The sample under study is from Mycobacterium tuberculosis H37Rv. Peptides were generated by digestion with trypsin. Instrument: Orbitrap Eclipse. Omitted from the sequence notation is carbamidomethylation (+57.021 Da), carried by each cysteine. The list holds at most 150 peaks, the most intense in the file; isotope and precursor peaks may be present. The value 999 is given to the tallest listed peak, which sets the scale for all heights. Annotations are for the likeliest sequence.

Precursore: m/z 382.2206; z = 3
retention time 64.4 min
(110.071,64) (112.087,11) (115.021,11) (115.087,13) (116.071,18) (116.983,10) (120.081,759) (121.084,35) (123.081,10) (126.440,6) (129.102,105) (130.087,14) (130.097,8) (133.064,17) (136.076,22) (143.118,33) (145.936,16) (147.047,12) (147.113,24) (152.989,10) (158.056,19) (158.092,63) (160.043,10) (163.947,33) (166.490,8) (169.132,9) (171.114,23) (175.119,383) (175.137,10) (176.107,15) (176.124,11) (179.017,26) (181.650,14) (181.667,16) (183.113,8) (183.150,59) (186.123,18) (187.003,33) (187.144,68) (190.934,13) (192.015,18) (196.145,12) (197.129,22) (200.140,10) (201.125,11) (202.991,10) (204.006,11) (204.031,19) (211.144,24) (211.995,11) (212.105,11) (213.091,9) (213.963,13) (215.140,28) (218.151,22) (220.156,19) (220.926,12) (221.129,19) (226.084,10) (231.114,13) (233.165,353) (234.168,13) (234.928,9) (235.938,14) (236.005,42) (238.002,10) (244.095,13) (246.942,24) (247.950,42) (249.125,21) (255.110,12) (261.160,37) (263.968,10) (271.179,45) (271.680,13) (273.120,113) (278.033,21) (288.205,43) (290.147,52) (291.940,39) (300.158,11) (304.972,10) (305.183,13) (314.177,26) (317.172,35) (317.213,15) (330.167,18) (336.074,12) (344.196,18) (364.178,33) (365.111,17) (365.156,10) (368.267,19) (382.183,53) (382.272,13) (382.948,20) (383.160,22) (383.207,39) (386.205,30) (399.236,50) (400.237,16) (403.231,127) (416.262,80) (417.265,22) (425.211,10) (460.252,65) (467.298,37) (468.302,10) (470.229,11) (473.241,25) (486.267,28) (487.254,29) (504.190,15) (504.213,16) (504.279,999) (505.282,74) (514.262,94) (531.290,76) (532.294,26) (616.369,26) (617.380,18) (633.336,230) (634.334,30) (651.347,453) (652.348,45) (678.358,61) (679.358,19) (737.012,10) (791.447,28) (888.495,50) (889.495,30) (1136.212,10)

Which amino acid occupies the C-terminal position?
That is arginine (R).

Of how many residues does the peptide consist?
Residues: 10.

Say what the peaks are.
imm. R-NH3	112.087
b3-H2O++	120.081
y1-NH3	158.092
y1	175.119
y1 isotope	176.124
y2-NH3	271.179
y2	288.205
y3-NH3	399.236
y3-NH3 isotope	400.237
y3	416.262
y3 isotope	417.265
b5	467.298
b5 isotope	468.302
internal PLFD	473.241
y4-NH3	514.262
y4	531.290
y4 isotope	532.294
y5	678.358
y5 isotope	679.358
y6	791.447
y7	888.495
y7 isotope	889.495

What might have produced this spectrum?
1) AGKPLFDQLR [99%]

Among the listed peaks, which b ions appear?
b5.

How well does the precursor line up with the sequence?
The m/z should be 382.2206 in theory, so the error is -0.1 ppm.